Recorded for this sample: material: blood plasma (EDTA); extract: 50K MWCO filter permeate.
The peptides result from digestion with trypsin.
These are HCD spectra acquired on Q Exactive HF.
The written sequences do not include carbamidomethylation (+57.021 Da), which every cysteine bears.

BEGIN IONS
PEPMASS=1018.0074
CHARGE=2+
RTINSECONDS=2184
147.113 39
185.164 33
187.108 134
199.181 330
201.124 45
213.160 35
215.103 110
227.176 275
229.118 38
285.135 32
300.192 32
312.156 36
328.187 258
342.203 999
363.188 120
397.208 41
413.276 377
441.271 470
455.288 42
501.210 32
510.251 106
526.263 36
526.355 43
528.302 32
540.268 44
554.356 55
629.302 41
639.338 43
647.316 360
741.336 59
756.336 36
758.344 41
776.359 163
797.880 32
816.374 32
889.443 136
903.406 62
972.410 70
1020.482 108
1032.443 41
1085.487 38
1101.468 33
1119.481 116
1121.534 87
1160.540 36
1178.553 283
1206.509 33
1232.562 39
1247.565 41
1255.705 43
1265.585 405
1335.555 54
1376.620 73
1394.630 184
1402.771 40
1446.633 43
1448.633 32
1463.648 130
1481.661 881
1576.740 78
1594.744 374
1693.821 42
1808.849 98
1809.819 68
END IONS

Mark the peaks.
[(147.113, "y1 +K"), (363.188, "y3 +SE"), (510.251, "y4 +F"), (647.316, "y5 +H"), (776.359, "y6 +E"), (889.443, "y7 +L"), (1020.482, "y8 +M"), (1121.534, "y9 +T"), (1178.553, "y10 +G"), (1265.585, "y11 +S"), (1394.630, "y12 +E"), (1481.661, "y13 +S"), (741.336, "y13^2+"), (1594.744, "y14 +I"), (797.880, "y14^2+"), (1693.821, "y15 +V"), (1808.849, "y16 +D"), (227.176, "b2 +LI"), (342.203, "b3 +D"), (441.271, "b4 +V"), (554.356, "b5 +I"), (629.302, "y5-H2O"), (758.344, "y6-H2O"), (1160.540, "y10-H2O"), (1247.565, "y11-H2O"), (1376.620, "y12-H2O"), (1463.648, "y13-H2O"), (1576.740, "y14-H2O"), (199.181, "a2"), (413.276, "a4"), (185.164, "int VI-CO"), (187.108, "int DV-CO"), (201.124, "int IS"), (213.160, "int VI"), (215.103, "int DV"), (229.118, "int ID"), (285.135, "int HF"), (300.192, "int VIS"), (328.187, "int IDV"), (501.210, "int EHFS")]

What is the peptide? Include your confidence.
LIDVISESGTMLEHFSEK
Confidence in the match: confident

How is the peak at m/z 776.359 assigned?
Peak m/z 776.359 -> y6: the last 6 residues (EHFSEK), charge 1+.